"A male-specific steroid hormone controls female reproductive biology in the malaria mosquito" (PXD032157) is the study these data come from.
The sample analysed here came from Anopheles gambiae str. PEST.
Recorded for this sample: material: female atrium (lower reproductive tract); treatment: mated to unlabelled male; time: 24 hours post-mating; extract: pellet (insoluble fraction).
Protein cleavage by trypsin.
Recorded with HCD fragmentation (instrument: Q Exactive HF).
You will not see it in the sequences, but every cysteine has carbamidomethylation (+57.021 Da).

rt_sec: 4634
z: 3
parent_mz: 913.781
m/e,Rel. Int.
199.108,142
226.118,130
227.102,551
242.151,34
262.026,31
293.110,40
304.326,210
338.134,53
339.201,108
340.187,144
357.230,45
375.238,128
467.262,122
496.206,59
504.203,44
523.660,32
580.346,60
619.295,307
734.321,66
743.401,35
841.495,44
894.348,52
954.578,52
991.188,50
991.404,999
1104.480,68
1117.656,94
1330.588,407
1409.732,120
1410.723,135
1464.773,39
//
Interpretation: KFVPQLQLYYEPELPCDSNGWR (0.90)
Bond coverage: 10 of 21 | Source protein: Cytosol aminopeptidase (1281173, Q7PYI2) | Residues: 182-203 | Precursor neutral mass: 2738.321 Da | Order not fixed by the main ion series: K1-V3, P4-Q7, Y10-E11, P12-E13, S18-R22
Ions assigned: EP-CO internal = 199.108 | PQ internal = 226.118 | EP internal = 227.102 | QL internal = 242.151 | PQL internal = 339.201 | PEL internal = 340.187 | b3-H2O = 357.230 | b3 = 375.238 | PQLQ internal = 467.262 | y8(2+) = 496.206 | PQLQL internal = 580.346 | y5 = 619.295 | y6 = 734.321 | b7 = 841.495 | y7 = 894.348 | b8 = 954.578 | y8 = 991.404 | y9 = 1104.480 | b9 = 1117.656 | y11 = 1330.588 | b11 = 1409.732